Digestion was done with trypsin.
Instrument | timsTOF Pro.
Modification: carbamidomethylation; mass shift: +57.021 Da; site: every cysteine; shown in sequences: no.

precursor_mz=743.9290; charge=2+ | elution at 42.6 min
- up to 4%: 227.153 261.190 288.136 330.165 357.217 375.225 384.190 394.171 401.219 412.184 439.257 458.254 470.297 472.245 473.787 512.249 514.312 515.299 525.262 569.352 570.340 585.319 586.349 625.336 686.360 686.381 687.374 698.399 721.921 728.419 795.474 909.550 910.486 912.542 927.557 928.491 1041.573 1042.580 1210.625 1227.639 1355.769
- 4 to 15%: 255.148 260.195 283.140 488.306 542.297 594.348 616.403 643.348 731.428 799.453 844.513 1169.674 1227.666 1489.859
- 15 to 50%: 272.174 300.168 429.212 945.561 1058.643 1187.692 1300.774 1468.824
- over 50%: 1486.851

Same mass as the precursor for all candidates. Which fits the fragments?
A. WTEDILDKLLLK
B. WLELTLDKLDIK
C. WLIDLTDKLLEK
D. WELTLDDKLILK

B
The matched b and y ions number 4 for A, 16 for B, 4 for C and 7 for D.

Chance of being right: 99%
Peak labels: [(260.195, "y(2)"), (375.225, "y(3)"), (488.306, "y(4)"), (616.403, "y(5)"), (731.428, "y(6)"), (844.513, "y(7)"), (945.561, "y(8)"), (1058.643, "y(9)"), (1187.692, "y(10)"), (594.348, "y(10)^2"), (1300.774, "y(11)"), (300.168, "b(2)"), (429.212, "b(3)"), (542.297, "b(4)"), (643.348, "b(5)"), (1227.666, "b(10)"), (357.217, "y(3)-H2O"), (470.297, "y(4)-H2O"), (927.557, "y(8)-H2O"), (1169.674, "y(10)-H2O"), (625.336, "b(5)-H2O"), (1210.625, "b(10)-NH3"), (272.174, "a(2)"), (401.219, "a(3)"), (1486.851, "p"), (330.165, "int. TLD")]